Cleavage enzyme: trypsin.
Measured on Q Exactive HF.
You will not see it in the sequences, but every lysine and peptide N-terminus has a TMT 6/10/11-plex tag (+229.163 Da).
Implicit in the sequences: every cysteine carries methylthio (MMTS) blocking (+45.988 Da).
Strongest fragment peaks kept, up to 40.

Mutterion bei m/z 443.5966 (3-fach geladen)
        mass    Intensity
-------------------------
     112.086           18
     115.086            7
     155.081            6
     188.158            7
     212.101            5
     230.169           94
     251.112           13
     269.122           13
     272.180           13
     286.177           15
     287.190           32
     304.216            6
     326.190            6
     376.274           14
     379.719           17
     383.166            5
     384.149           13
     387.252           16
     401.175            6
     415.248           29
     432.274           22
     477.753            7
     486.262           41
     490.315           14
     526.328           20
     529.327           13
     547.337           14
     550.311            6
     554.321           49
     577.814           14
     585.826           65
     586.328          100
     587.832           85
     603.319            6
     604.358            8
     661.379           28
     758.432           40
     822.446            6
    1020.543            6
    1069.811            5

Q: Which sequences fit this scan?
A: GQRPGGGNK
Reliability: 0.99

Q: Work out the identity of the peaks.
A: 376.274 y1 | 490.315 y2 | 547.337 y3 | 604.358 y4 | 661.379 y5 | 758.432 y6 | 379.719 y6 2+ | 287.190 b1 | 415.248 b2 | 286.177 b3 2+ | 529.327 y3-H2O | 554.321 b3-NH3 | 326.190 b4-NH3 2+ | 387.252 a2 | 212.101 internal PGG | 269.122 internal PGGG | 383.166 internal PGGGN | 112.086 imm(R-NH3) | 230.169 whole tag

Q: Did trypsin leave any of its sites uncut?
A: No, none.